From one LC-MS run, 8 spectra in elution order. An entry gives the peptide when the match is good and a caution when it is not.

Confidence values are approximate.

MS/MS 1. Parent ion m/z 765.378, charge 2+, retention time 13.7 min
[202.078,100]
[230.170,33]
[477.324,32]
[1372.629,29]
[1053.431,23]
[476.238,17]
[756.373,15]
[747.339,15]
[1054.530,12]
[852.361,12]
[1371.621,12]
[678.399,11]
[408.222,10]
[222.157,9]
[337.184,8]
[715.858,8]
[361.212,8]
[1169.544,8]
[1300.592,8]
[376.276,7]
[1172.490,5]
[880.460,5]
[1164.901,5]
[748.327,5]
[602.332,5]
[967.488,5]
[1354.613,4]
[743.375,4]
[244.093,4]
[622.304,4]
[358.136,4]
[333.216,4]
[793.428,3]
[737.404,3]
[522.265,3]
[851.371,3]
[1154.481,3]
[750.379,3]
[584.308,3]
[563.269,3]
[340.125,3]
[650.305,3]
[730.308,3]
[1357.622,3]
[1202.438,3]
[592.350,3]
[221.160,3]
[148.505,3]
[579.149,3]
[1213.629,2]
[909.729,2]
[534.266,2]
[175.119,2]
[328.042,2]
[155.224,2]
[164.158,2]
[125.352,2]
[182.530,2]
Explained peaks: [(230.170, "cleaved tag"), (333.216, "a1"), (361.212, "b1"), (376.276, "y1"), (476.238, "b2"), (477.324, "y2"), (563.269, "b3"), (622.304, "a4"), (650.305, "b4"), (678.399, "y4"), (756.373, "precursor-H2O 2+"), (793.428, "y5"), (852.361, "b6"), (880.460, "y6"), (967.488, "y7"), (1053.431, "b8"), (1054.530, "y8"), (1154.481, "b9"), (1169.544, "y9")]
Peptide matches:
#1 [TMT6plex]-MDSSSN[Deamidated]SNTK[TMT6plex] | 0.60
#2 [TMT6plex]-MDSSSNSN[Deamidated]TK[TMT6plex] | 0.40

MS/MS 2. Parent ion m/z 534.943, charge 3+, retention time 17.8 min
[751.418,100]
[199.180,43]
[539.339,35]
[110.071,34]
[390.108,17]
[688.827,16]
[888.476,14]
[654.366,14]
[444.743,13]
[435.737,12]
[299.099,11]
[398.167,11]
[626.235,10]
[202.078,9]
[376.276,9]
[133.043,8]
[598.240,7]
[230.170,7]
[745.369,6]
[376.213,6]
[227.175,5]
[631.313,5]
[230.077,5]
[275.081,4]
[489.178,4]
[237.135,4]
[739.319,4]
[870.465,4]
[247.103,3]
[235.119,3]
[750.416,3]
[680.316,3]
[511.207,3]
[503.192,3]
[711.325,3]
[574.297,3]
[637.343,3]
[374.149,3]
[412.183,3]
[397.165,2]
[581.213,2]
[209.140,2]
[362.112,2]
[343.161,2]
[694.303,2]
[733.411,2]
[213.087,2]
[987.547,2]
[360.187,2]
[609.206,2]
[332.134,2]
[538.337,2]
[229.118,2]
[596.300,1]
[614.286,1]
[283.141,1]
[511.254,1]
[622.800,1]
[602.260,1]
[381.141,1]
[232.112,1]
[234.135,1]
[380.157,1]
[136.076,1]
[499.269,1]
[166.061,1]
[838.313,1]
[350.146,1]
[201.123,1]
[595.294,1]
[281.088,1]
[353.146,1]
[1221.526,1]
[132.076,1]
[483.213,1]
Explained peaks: [(110.071, "imm(H)"), (133.043, "imm(C(cam))"), (136.076, "imm(Y)"), (199.180, "a2"), (201.123, "internal ID-CO"), (209.140, "internal VH-CO"), (213.087, "internal PD"), (227.175, "b2"), (229.118, "internal ID"), (230.077, "internal DN"), (230.170, "cleaved tag"), (235.119, "internal HP"), (237.135, "internal VH"), (275.081, "internal NC[Carbamidomethyl]"), (343.161, "internal IDN"), (350.146, "internal HPD"), (374.149, "internal NC[Carbamidomethyl]V"), (376.213, "y4 2+"), (376.276, "y1"), (390.108, "internal DNC[Carbamidomethyl]"), (397.165, "internal C[Carbamidomethyl]VH"), (435.737, "y5-H2O 2+"), (444.743, "y5 2+"), (489.178, "internal DNC[Carbamidomethyl]V"), (503.192, "internal IDNC[Carbamidomethyl]"), (511.207, "internal NC[Carbamidomethyl]VH"), (539.339, "y2"), (574.297, "y7 2+"), (622.800, "y8-NH3 2+"), (631.313, "y8 2+"), (637.343, "y3-NH3"), (654.366, "y3"), (680.316, "y9-NH3 2+"), (688.827, "y9 2+"), (733.411, "y4-H2O"), (745.369, "y10 2+"), (751.418, "y4"), (870.465, "y5-H2O"), (888.476, "y5"), (987.547, "y6")]
Peptide matches:
#1 IIDNC[Carbamidomethyl]VHPDYK[TMT6plex] | 0.99

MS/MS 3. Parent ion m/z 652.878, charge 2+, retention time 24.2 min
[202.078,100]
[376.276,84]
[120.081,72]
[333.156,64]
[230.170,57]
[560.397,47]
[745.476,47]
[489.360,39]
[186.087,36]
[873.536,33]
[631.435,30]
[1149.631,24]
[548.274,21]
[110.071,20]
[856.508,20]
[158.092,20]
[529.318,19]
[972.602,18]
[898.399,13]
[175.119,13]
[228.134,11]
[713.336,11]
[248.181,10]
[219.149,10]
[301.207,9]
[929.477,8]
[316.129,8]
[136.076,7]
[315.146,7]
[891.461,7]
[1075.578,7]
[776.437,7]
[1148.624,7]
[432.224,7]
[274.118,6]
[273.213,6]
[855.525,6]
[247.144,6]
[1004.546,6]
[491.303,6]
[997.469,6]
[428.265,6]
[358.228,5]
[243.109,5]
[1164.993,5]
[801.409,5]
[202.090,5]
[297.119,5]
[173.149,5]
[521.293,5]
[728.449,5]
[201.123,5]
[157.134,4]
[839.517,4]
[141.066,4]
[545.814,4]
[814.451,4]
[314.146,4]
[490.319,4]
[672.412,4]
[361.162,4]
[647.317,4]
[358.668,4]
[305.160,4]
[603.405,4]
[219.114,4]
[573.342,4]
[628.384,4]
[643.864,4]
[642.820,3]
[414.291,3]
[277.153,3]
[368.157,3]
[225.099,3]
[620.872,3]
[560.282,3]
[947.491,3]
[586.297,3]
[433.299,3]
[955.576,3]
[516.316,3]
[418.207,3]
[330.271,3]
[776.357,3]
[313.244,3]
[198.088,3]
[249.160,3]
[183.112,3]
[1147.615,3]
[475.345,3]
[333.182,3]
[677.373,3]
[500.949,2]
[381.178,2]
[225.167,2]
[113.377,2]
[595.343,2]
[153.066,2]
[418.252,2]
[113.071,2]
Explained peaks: [(230.170, "cleaved tag"), (273.213, "a1"), (301.207, "b1"), (376.276, "y1"), (414.291, "b2"), (491.303, "y2"), (529.318, "b3"), (628.384, "b4"), (677.373, "y4"), (776.437, "y5"), (814.451, "b6"), (891.461, "y6"), (929.477, "b7"), (1004.546, "y7")]
Peptide matches:
#1 [TMT6plex]-AIDVADDK[TMT6plex] | 0.70
#2 none of these | 0.30

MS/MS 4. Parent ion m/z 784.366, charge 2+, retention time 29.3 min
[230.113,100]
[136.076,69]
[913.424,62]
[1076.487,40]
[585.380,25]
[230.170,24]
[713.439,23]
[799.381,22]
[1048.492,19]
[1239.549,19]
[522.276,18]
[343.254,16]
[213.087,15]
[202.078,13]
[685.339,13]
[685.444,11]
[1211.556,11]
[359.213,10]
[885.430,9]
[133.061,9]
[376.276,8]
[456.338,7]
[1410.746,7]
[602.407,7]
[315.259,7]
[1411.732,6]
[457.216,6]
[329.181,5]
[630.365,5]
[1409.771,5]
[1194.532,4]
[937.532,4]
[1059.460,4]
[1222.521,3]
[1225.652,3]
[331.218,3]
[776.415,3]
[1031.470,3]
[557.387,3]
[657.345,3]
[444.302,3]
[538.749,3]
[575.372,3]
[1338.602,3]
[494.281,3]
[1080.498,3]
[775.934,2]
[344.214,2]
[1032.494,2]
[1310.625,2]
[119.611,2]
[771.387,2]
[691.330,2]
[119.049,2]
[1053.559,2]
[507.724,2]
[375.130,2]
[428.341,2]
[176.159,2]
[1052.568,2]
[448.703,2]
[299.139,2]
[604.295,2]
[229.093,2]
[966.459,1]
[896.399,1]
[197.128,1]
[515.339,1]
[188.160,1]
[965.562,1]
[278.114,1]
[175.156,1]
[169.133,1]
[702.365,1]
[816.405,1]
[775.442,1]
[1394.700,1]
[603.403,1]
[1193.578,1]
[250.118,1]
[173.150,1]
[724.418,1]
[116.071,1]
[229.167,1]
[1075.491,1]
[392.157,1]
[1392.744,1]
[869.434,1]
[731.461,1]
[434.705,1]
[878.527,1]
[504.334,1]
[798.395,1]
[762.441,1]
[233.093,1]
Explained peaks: [(133.061, "y1"), (136.076, "imm(Y)"), (169.133, "internal VP-CO"), (197.128, "internal VP"), (213.087, "y2-NH3"), (229.093, "internal NN"), (230.113, "y2"), (230.170, "cleaved tag"), (250.118, "internal YN-CO"), (278.114, "internal YN"), (329.181, "y3"), (331.218, "a1"), (359.213, "b1"), (392.157, "internal YNN"), (494.281, "a2"), (522.276, "b2"), (657.345, "a3"), (685.339, "b3"), (771.387, "a4"), (799.381, "b4"), (885.430, "a5"), (896.399, "b5-NH3"), (913.424, "b5"), (1048.492, "a6"), (1059.460, "b6-NH3"), (1076.487, "b6"), (1211.556, "a7"), (1222.521, "b7-NH3"), (1239.549, "b7")]
Peptide matches:
#1 [TMT6plex]-EYYNNYYVPN | 0.99
Peptide ends: one end was not made by the enzyme

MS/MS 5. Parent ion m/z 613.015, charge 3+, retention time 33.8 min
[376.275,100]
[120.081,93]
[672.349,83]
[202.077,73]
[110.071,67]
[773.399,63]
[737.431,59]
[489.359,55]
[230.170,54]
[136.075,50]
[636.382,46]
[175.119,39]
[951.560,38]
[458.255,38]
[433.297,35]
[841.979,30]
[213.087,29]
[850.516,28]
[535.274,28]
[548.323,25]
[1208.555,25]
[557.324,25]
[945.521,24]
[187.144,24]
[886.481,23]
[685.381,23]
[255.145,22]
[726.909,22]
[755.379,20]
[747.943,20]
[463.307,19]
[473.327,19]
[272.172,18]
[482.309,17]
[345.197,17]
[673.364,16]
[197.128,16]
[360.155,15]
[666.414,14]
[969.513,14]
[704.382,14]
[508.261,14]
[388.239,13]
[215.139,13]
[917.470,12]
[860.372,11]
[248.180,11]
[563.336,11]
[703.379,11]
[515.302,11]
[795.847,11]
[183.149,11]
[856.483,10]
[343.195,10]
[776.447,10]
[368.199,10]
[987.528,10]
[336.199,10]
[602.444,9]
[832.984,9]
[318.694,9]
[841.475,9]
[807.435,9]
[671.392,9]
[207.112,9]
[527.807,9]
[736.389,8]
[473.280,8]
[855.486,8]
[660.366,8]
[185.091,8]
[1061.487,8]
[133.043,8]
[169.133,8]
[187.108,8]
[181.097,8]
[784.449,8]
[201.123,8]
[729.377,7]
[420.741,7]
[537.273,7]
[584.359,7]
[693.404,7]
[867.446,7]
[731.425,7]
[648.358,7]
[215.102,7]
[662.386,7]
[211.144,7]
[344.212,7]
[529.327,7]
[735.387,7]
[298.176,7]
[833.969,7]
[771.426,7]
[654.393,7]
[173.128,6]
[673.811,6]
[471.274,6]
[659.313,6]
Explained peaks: [(175.119, "y1"), (230.170, "cleaved tag"), (255.145, "y2-NH3"), (272.172, "y2"), (318.694, "y6 2+"), (344.212, "b1"), (458.255, "b2"), (482.309, "y4"), (529.327, "a3"), (548.323, "y5-NH3"), (557.324, "b3"), (636.382, "y6"), (672.349, "b4"), (737.431, "y7"), (773.399, "b5"), (850.516, "y8"), (886.481, "b6"), (951.560, "y9"), (969.513, "b7-H2O"), (987.528, "b7")]
Peptide matches:
#1 [TMT6plex]-NNVDTLTLTAT[Dehydrated]PIPR | 0.75
#2 [TMT6plex]-NNVDTLTLT[Dehydrated]ATPIPR | 0.15

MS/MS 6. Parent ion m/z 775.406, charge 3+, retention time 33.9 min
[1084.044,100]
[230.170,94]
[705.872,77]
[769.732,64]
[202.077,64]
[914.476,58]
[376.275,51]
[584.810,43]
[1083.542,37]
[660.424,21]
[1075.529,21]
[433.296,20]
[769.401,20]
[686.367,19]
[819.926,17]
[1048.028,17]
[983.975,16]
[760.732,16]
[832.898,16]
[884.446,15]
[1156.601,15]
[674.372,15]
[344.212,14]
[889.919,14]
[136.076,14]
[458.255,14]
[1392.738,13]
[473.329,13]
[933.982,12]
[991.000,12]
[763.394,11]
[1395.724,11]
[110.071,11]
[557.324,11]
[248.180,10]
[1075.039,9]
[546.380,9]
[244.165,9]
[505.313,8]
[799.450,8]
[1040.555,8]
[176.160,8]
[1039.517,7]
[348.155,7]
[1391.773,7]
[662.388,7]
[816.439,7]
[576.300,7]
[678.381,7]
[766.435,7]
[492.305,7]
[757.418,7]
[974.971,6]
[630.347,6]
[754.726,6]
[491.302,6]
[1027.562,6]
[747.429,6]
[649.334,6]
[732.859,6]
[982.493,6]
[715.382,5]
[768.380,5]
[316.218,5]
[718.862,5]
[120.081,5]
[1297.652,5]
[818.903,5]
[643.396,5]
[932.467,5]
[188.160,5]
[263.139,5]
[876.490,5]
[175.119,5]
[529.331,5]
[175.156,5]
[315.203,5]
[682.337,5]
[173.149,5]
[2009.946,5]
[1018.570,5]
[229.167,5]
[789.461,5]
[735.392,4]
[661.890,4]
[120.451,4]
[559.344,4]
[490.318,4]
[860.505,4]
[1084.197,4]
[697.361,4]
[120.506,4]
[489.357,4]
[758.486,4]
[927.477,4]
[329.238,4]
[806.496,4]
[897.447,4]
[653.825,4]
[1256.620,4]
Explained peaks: no assignments
Peptide matches: unknown

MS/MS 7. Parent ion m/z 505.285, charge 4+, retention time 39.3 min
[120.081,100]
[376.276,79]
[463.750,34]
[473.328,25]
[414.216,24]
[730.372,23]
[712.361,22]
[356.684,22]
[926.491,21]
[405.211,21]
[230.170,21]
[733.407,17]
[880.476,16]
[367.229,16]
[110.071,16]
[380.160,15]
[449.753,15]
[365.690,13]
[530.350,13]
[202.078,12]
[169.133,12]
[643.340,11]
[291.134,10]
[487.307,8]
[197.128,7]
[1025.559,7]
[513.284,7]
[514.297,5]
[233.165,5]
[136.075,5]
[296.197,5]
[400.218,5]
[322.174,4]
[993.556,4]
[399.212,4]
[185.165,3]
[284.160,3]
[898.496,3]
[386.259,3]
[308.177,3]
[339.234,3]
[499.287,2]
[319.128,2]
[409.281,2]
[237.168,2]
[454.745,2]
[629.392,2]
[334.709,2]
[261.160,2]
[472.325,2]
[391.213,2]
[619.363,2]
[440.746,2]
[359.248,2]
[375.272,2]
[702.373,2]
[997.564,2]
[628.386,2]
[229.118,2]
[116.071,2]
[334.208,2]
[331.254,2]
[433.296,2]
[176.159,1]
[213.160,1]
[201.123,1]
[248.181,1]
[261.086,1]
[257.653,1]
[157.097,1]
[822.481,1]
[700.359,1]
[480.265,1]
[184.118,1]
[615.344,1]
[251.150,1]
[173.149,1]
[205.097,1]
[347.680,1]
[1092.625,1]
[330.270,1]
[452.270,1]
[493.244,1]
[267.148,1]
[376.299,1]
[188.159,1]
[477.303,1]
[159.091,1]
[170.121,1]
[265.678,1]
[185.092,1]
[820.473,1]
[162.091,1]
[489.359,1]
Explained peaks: no assignments
Peptide matches: unknown

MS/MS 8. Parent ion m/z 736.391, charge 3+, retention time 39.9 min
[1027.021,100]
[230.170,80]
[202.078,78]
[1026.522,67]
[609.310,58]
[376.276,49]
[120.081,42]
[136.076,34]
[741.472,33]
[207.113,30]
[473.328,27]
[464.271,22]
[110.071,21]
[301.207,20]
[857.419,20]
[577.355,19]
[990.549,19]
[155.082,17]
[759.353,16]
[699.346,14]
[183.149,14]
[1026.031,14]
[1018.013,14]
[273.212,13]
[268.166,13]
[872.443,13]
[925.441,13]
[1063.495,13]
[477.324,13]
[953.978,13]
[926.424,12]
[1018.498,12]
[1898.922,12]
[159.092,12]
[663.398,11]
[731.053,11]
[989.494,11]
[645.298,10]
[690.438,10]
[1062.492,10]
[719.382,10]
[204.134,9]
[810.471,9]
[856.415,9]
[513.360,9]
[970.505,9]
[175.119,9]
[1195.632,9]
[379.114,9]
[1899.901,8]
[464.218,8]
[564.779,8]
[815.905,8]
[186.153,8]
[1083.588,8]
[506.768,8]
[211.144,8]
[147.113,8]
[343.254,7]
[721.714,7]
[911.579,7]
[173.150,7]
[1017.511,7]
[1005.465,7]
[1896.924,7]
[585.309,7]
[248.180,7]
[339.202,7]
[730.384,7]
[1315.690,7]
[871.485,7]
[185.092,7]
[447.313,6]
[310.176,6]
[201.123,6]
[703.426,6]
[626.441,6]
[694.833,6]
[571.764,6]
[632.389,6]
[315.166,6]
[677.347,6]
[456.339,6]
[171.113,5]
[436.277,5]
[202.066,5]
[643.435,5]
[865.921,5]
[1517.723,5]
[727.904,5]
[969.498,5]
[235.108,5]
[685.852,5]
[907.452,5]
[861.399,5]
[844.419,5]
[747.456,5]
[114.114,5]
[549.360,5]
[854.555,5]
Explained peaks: [(120.081, "imm(F)"), (136.076, "imm(Y)"), (159.092, "imm(W)"), (230.170, "cleaved tag"), (273.212, "a1"), (301.207, "b1"), (376.276, "y1"), (436.277, "a2"), (464.271, "b2"), (477.324, "y2"), (549.360, "a3"), (577.355, "b3"), (609.310, "y8 2+"), (663.398, "y3"), (690.438, "b4"), (730.384, "precursor-H2O 3+"), (747.456, "b5"), (810.471, "y4"), (815.905, "y12 2+"), (872.443, "y13 2+"), (953.978, "y14 2+"), (990.549, "b7"), (1517.723, "y11")]
Peptide matches:
#1 [TMT6plex]-AYLLGQDGQAEFWTK[TMT6plex] plus a sodium ion in place of a proton (+21.982 Da), site not determined | 0.90

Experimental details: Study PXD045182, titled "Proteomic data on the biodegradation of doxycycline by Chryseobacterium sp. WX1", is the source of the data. The sample was sourced from Chryseobacterium sp. P567. Experimental condition: strain: WX1; material: cells; time: 24 h; medium: doxycycline degradation medium. For digestion, trypsin was used. Instrument = Orbitrap Exploris 480; fragmentation = HCD.